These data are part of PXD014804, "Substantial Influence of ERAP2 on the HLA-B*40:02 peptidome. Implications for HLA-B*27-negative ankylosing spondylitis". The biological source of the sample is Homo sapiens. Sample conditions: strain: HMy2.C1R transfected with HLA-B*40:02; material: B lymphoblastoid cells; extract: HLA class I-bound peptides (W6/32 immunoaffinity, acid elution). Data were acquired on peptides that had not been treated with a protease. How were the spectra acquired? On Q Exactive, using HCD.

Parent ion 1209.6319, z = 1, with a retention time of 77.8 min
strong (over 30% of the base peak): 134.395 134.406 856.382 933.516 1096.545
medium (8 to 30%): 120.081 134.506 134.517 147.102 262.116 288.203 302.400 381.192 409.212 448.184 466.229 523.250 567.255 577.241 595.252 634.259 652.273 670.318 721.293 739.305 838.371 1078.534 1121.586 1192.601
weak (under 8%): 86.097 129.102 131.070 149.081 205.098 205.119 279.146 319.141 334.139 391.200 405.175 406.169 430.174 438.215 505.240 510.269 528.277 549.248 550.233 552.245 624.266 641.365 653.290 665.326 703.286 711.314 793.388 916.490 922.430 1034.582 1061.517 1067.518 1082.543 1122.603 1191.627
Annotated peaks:
86.097 imm. L/I
120.081 imm. F
288.203 y2
405.175 b3
528.277 y4-17
552.245 b4
641.365 y5-17
665.326 b5
793.388 b6
916.490 y7-17
922.430 b7
933.516 y7
1078.534 b8
1192.601 prec-17
Hits:
1. FEQFLQERI (confidence 99%)
Matched intensity: 19%
Backbone bonds with an ion: 7 of 8
Protein: Large ribosomal subunit protein eL22 (RPL22, P35268)
Protein positions: 39-47
Order taken from the database: F1-E2